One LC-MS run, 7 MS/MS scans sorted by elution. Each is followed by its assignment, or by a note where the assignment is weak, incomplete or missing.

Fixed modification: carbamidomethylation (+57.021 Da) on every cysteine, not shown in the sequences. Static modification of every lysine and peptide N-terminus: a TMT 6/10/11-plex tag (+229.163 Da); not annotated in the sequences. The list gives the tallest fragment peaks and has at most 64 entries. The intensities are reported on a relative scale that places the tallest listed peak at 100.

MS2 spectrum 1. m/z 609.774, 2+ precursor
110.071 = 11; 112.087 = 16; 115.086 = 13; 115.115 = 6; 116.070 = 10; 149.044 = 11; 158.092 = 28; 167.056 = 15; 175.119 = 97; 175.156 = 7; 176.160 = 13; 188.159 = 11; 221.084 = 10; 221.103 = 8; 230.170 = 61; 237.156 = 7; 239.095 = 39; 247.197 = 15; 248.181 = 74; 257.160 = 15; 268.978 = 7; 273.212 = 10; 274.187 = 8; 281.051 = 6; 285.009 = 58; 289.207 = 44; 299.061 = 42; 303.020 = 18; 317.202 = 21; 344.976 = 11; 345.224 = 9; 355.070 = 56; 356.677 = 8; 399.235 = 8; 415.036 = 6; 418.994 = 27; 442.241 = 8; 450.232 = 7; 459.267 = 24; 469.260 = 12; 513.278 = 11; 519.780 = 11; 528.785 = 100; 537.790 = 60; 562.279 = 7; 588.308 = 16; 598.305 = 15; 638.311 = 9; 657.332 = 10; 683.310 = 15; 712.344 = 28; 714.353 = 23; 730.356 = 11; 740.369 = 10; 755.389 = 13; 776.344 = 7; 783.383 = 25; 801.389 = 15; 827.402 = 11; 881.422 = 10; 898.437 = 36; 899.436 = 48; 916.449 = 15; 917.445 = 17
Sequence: SM(ox)S(ph)ENAVR
Estimated confidence: near certain, 98%
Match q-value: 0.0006
Order taken from the database: M2-S3
Marked peaks:
m/z 175.119: y1
m/z 274.187: y2
m/z 345.224: y3
m/z 459.267: y4
m/z 588.308: y5
m/z 317.202: b1
m/z 158.092: y1-NH3
m/z 257.160: y2-NH3
m/z 442.241: y4-NH3
m/z 657.332: y6-H3PO4
m/z 776.344: b5-H3PO4
m/z 289.207: a1
m/z 112.087: immonium R-NH3
m/z 230.170: cleaved tag

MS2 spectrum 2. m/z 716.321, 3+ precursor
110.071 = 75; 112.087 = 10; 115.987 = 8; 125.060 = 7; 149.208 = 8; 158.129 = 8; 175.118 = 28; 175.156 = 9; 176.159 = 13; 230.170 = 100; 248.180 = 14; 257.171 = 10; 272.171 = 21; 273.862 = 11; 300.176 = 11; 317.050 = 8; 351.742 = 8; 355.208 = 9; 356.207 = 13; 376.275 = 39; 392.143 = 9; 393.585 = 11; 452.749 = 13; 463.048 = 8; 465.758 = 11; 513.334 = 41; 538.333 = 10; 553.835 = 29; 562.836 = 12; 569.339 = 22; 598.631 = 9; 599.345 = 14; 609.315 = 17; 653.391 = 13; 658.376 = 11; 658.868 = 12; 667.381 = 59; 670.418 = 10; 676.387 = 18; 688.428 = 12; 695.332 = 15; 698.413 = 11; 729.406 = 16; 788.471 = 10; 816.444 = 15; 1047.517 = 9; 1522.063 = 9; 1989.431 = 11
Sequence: SRGS(ph)VHS(ph)ACSSEHK
Estimated confidence: toss-up, 50%
Next best: S(ph)RGSVHS(ph)ACSSEHK - toss-up, 45%
Marked peaks (first sequence):
m/z 376.275: y1
m/z 513.334: y2
m/z 257.171: y2++
m/z 729.406: y4
m/z 816.444: y5
m/z 1047.517: y7
m/z 356.207: y4-H2O++
m/z 599.345: b4-H3PO4
m/z 300.176: b4-H3PO4++
m/z 698.413: b5-H3PO4
m/z 110.071: immonium H
m/z 112.087: immonium R-NH3
m/z 230.170: cleaved tag

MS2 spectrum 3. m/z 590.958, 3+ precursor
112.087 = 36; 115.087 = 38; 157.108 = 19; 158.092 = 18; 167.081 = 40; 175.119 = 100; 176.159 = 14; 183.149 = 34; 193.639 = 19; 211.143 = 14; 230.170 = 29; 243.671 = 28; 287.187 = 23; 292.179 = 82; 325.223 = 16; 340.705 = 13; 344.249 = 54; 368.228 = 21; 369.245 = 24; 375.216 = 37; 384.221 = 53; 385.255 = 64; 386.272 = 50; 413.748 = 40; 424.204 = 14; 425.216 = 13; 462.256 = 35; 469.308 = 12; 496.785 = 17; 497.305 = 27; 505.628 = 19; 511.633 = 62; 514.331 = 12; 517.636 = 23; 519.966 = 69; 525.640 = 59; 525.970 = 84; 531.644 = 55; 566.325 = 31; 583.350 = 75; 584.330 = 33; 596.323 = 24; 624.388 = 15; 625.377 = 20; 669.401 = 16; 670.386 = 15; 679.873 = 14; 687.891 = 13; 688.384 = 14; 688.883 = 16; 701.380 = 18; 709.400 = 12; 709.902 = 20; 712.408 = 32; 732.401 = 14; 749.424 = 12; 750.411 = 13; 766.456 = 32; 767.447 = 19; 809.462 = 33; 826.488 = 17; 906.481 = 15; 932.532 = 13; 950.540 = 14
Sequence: RQS(ph)PS(ph)PSTRPIR
Estimated confidence: near certain, 99%
Order taken from the database: S3-S5, P6-R9, P10-I11
Marked peaks:
m/z 175.119: y1
m/z 385.255: y3
m/z 826.488: y7
m/z 413.748: y7++
m/z 386.272: b1
m/z 193.639: b1++
m/z 514.331: b2
m/z 157.108: y1-H2O
m/z 158.092: y1-NH3
m/z 368.228: y3-NH3
m/z 624.388: y5-H2O
m/z 625.377: y5-NH3
m/z 712.408: y6-NH3
m/z 809.462: y7-NH3
m/z 496.785: y9-H3PO4++
m/z 497.305: b2-NH3
m/z 583.350: b3-H3PO4
m/z 292.179: b3-H3PO4++
m/z 340.705: b4-H3PO4++
m/z 424.204: b5-H3PO4++
m/z 112.087: immonium R-NH3
m/z 230.170: cleaved tag

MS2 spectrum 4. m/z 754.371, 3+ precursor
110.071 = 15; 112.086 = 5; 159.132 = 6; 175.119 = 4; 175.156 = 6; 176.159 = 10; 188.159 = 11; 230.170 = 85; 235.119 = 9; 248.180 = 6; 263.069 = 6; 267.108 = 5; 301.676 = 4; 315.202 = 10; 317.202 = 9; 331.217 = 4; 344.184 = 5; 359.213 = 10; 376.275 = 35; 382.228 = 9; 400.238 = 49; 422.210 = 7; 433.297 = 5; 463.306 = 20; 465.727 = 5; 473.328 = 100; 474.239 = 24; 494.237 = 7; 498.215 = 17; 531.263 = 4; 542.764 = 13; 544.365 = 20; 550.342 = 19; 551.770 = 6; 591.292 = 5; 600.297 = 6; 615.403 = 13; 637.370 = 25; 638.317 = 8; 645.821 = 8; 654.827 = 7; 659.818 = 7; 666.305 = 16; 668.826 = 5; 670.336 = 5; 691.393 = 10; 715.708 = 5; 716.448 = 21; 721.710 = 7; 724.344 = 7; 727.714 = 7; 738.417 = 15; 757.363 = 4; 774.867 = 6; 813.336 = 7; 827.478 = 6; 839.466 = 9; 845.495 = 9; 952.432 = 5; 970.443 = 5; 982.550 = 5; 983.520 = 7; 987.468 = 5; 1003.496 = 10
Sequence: EDGRSS(ph)SGPPHETAAPK
Estimated confidence: toss-up, 60%
Next best: EDGRS(ph)SSGPPHETAAPK - long shot, 25%; EDGRSSS(ph)GPPHETAAPK - long shot, 10%
Marked peaks (first sequence):
m/z 376.275: y1
m/z 473.328: y2
m/z 544.365: y3
m/z 615.403: y4
m/z 716.448: y5
m/z 845.495: y6
m/z 982.550: y7
m/z 359.213: b1
m/z 474.239: b2
m/z 531.263: b3
m/z 344.184: b4++
m/z 827.478: y6-H2O
m/z 670.336: b4-NH3
m/z 757.363: b5-NH3
m/z 422.210: b6-H3PO4++
m/z 465.727: b7-H3PO4++
m/z 987.468: b8-H3PO4
m/z 494.237: b8-H3PO4++
m/z 542.764: b9-H3PO4++
m/z 591.292: b10-H3PO4++
m/z 659.818: b11-H3PO4++
m/z 724.344: b12-H3PO4++
m/z 774.867: b13-H3PO4++
m/z 331.217: a1
m/z 721.710: parent-H3PO4+++
m/z 235.119: internal PH
m/z 267.108: internal HE
m/z 110.071: immonium H
m/z 112.086: immonium R-NH3
m/z 230.170: cleaved tag

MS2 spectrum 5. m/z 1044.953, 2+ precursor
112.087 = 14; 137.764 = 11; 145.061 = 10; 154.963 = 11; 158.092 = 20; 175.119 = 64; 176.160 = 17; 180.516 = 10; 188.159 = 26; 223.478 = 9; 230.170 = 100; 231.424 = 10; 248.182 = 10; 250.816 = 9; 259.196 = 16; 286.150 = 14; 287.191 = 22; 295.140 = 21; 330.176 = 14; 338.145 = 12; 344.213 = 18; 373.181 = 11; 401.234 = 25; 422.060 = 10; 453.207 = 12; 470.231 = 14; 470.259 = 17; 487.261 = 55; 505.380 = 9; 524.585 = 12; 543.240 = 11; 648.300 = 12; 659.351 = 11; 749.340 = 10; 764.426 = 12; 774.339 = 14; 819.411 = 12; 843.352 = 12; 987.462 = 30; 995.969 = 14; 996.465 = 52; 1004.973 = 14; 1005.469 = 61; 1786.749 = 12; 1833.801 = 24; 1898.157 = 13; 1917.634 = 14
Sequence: GGGSCS(ph)GSAGGGGSGSLPSQR
Estimated confidence: toss-up, 45%
Next best: GGGSCSGS(ph)AGGGGSGSLPSQR - long shot, 20%; GGGS(ph)CSGSAGGGGSGSLPSQR - long shot, 15%; GGGSCSGSAGGGGS(ph)GSLPSQR - long shot, 5%
Marked peaks (first sequence):
m/z 175.119: y1
m/z 487.261: y4
m/z 287.191: b1
m/z 344.213: b2
m/z 401.234: b3
m/z 648.300: b5
m/z 158.092: y1-NH3
m/z 286.150: y2-NH3
m/z 373.181: y3-NH3
m/z 470.231: y4-NH3
m/z 470.259: b4-H2O
m/z 774.339: b7-H3PO4
m/z 259.196: a1
m/z 995.969: parent-H3PO4++
m/z 112.087: immonium R-NH3
m/z 230.170: cleaved tag

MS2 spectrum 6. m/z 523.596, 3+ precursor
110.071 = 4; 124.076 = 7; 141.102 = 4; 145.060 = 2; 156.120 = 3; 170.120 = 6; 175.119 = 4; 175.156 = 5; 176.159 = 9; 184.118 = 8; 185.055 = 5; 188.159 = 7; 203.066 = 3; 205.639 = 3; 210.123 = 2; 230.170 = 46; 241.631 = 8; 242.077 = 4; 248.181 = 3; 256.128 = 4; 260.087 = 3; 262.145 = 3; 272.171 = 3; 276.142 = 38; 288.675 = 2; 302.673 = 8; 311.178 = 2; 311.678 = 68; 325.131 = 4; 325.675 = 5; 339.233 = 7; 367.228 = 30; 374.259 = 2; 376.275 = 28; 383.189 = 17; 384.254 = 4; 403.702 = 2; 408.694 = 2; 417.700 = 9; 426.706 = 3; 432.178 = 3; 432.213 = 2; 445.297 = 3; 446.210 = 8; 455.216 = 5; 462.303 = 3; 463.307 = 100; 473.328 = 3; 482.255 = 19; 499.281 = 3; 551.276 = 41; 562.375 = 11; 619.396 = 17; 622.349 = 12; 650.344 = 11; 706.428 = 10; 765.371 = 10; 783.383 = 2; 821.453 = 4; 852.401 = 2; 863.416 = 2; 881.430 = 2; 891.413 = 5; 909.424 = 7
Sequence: HDS(ph)VDSGVSK
Estimated confidence: near certain, 99%
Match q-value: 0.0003
Order taken from the database: none
Marked peaks:
m/z 376.275: y1
m/z 463.307: y2
m/z 562.375: y3
m/z 619.396: y4
m/z 706.428: y5
m/z 821.453: y6
m/z 367.228: b1
m/z 184.118: b1++
m/z 482.255: b2
m/z 241.631: b2++
m/z 325.131: b3++
m/z 432.178: b5++
m/z 445.297: y2-H2O
m/z 551.276: b3-H3PO4
m/z 276.142: b3-H3PO4++
m/z 650.344: b4-H3PO4
m/z 325.675: b4-H3PO4++
m/z 765.371: b5-H3PO4
m/z 383.189: b5-H3PO4++
m/z 852.401: b6-H3PO4
m/z 426.706: b6-H3PO4++
m/z 909.424: b7-H3PO4
m/z 455.216: b7-H3PO4++
m/z 339.233: a1
m/z 145.060: internal SG
m/z 185.055: internal DS-H2O
m/z 203.066: internal DS
m/z 242.077: internal DSG-H2O
m/z 260.087: internal DSG
m/z 110.071: immonium H
m/z 230.170: cleaved tag

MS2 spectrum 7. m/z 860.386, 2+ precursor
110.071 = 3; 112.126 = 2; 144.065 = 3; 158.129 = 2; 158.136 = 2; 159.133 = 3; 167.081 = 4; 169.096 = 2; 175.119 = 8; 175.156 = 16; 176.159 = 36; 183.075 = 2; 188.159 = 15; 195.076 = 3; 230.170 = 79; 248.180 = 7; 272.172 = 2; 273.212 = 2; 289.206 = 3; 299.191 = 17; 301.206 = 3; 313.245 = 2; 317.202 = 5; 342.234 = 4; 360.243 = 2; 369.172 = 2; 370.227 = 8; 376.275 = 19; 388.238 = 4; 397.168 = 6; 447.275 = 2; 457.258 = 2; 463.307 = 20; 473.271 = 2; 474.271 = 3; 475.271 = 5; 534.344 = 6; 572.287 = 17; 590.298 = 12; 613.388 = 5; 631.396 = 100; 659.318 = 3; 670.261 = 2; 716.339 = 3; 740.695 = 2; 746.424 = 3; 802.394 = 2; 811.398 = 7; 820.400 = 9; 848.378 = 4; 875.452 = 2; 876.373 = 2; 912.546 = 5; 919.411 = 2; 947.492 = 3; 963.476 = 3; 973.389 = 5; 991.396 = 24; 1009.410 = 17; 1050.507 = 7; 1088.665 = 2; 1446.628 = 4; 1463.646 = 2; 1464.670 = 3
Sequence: SASDS(ph)GCDPASK
Estimated confidence: toss-up, 40%
Next best: SAS(ph)DSGCDPASK - long shot, 35%; S(ph)ASDSGCDPASK - long shot, 25%
Marked peaks (first sequence):
m/z 376.275: y1
m/z 463.307: y2
m/z 534.344: y3
m/z 631.396: y4
m/z 746.424: y5
m/z 963.476: y7
m/z 317.202: b1
m/z 388.238: b2
m/z 475.271: b3
m/z 590.298: b4
m/z 613.388: y4-H2O
m/z 370.227: b2-H2O
m/z 457.258: b3-H2O
m/z 572.287: b4-H2O
m/z 659.318: b5-H3PO4
m/z 716.339: b6-H3PO4
m/z 876.373: b7-H3PO4
m/z 991.396: b8-H3PO4
m/z 289.206: a1
m/z 360.243: a2
m/z 447.275: a3
m/z 811.398: parent-H3PO4++
m/z 169.096: internal PA
m/z 230.170: cleaved tag

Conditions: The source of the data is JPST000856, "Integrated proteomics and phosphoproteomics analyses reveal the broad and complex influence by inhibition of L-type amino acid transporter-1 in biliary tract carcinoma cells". Taxon: Homo sapiens. Sample details: strain: KKU-100; material: biliary tract cancer cells; extract: IMAC phosphopeptide enrichment. The protease here was trypsin. Acquisition instrument: Q Exactive.